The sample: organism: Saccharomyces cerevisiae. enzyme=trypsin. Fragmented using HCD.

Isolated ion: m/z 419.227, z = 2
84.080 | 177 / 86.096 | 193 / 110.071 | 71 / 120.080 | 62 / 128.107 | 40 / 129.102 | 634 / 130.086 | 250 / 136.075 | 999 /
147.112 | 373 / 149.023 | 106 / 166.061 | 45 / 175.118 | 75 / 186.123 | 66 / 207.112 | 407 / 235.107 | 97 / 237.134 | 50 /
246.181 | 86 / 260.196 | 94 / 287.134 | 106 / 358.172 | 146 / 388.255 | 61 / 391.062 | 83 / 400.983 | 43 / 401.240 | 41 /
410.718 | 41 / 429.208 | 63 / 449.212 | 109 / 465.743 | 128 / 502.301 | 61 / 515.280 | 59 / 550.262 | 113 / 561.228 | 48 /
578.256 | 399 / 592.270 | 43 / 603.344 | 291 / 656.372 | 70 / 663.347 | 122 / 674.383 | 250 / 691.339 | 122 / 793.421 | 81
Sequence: YATNAAVK (secure, 99%)
Mods: none; Chemical formula: C37H60N10O12; Calculated monoisotopic mass: 836.4392 Da; Matched intensity: 69%; Backbone bonds with an ion: 6 of 7; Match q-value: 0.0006; Observed mass: 836.439 Da
Interpreted peaks: 147.112 is y1+, 246.181 is y2+, 388.255 is y4+, 502.301 is y5+, 603.344 is y6+, 674.383 is y7+, 235.107 is b2+, 592.270 is b6+, 691.339 is b7+, 129.102 is y1-H2O+, 130.086 is y1-NH3+, 656.372 is y7-H2O+, 207.112 is a2+, 663.347 is a7+, 410.718 is precursor-NH3++, 287.134 is int ATN, 358.172 is int ATNA, 84.080 is immonium K-NH3, 136.075 is immonium Y